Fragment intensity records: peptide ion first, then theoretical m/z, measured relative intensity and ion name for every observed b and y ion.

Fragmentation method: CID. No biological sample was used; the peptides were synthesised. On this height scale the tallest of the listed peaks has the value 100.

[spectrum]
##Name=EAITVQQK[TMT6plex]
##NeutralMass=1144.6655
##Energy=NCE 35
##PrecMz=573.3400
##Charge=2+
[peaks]
<201.087, 6> [b2],
<314.171, 6> [b3],
<366.234, 3> [y4^2],
<376.276, 41> [y1],
<415.219, 7> [b4],
<416.758, 18> [y5^2],
<473.300, 28> [y6^2],
<504.334, 44> [y2],
<508.819, 27> [y7^2],
<514.287, 23> [b5],
<632.393, 100> [y3],
<642.346, 11> [b6],
<731.461, 19> [y4],
<770.404, 11> [b7],
<832.509, 28> [y5],
<945.593, 2> [y6],
<1016.630, 1> [y7]

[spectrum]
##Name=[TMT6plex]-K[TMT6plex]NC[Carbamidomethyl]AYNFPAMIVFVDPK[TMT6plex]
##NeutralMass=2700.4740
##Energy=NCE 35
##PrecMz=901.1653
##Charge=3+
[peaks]
<376.276, 10> [y1],
<473.328, 98> [y2],
<548.305, 3> [b5^2],
<587.428, 2> [b1],
<588.355, 12> [y3],
<589.346, 3> [y8^2],
<605.326, 20> [b6^2],
<673.391, 4> [y10^2],
<678.860, 41> [b7^2],
<687.424, 11> [y4],
<701.471, 2> [b2],
<727.387, 5> [b8^2],
<746.925, 2> [y11^2],
<762.905, 36> [b9^2],
<803.947, 2> [y12^2],
<828.426, 66> [b10^2],
<834.492, 29> [y5],
<861.502, 3> [b3],
<884.968, 71> [b11^2],
<920.997, 2> [y14^2],
<932.539, 2> [b4],
<933.561, 22> [y6],
<934.502, 88> [b12^2],
<1008.036, 44> [b13^2],
<1046.645, 7> [y7],
<1057.570, 22> [b14^2],
<1095.602, 3> [b5],
<1115.084, 100> [b15^2],
<1163.610, 1> [b16^2],
<1177.685, 4> [y8],
<1209.645, 4> [b6],
<1248.722, 2> [y9],
<1345.775, 8> [y10],
<1356.714, 11> [b7]

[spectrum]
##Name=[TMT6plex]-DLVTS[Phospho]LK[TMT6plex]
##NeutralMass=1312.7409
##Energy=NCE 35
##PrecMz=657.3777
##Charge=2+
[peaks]
<345.197, 29> [b1],
<376.276, 74> [y1],
<379.207, 3> [y4^2],
<428.741, 3> [y5^2],
<458.281, 23> [b2],
<485.283, 4> [y6^2],
<489.360, 100> [y2],
<557.350, 65> [b3],
<757.406, 12> [y4],
<825.396, 6> [b5],
<856.474, 8> [y5],
<938.480, 10> [b6],
<969.558, 22> [y6]

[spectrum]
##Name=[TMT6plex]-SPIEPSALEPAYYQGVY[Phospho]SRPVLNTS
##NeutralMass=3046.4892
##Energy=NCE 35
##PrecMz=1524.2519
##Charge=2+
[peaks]
<527.339, 12> [b3],
<630.346, 3> [y6],
<656.382, 79> [b4],
<753.434, 3> [b5],
<786.447, 3> [y7],
<840.466, 10> [b6],
<873.479, 6> [y8],
<911.504, 22> [b7],
<1024.588, 36> [b8],
<1116.509, 16> [y9],
<1148.038, 2> [y20^2],
<1153.630, 100> [b9],
<1196.565, 6> [y21^2],
<1209.583, 5> [b19^2],
<1215.577, 4> [y10],
<1250.683, 4> [b10],
<1258.109, 2> [b20^2],
<1261.086, 1> [y22^2],
<1272.598, 32> [y11],
<1307.643, 9> [b21^2],
<1317.628, 5> [y23^2],
<1321.720, 14> [b11],
<1364.185, 11> [b22^2],
<1366.154, 6> [y24^2],
<1400.657, 3> [y12],
<1421.207, 12> [b23^2],
<1471.731, 5> [b24^2],
<1484.783, 67> [b12],
<1563.720, 22> [y13],
<1647.847, 12> [b13],
<1726.784, 16> [y14],
<1775.905, 17> [b14],
<1797.821, 20> [y15],
<1832.927, 3> [b15],
<1894.874, 97> [y16],
<1931.995, 8> [b16]

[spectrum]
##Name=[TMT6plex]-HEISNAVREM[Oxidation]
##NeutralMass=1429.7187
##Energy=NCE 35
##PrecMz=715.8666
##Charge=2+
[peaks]
<295.096, 3> [y2],
<367.229, 39> [b1],
<368.176, 6> [y6^2],
<405.719, 8> [b5^2],
<411.692, 3> [y7^2],
<441.238, 30> [b6^2],
<451.197, 34> [y3],
<468.234, 8> [y8^2],
<490.772, 6> [b7^2],
<496.272, 62> [b2],
<532.756, 8> [y9^2],
<550.265, 39> [y4],
<568.822, 72> [b8^2],
<609.356, 42> [b3],
<621.302, 16> [y5],
<633.344, 100> [b9^2],
<696.388, 17> [b4],
<735.345, 8> [y6],
<810.431, 17> [b5],
<822.377, 36> [y7],
<881.468, 25> [b6],
<935.461, 55> [y8],
<980.536, 36> [b7],
<1064.504, 44> [y9],
<1136.637, 3> [b8],
<1265.680, 5> [b9]

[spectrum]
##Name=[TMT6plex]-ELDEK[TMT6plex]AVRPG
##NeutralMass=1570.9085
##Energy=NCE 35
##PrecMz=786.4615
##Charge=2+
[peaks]
<329.193, 4> [y3],
<359.213, 11> [b1],
<428.262, 6> [y4],
<472.297, 8> [b2],
<493.303, 48> [y7^2],
<499.299, 5> [y5],
<537.316, 3> [b5^2],
<550.817, 3> [y8^2],
<572.834, 13> [b6^2],
<587.324, 75> [b3],
<607.359, 27> [y9^2],
<622.369, 22> [b7^2],
<700.419, 100> [b8^2],
<716.366, 15> [b4],
<748.945, 30> [b9^2],
<856.557, 23> [y6],
<985.599, 59> [y7],
<1073.624, 4> [b5],
<1100.626, 9> [y8],
<1144.661, 6> [b6],
<1213.710, 11> [y9],
<1243.730, 9> [b7],
<1399.831, 4> [b8]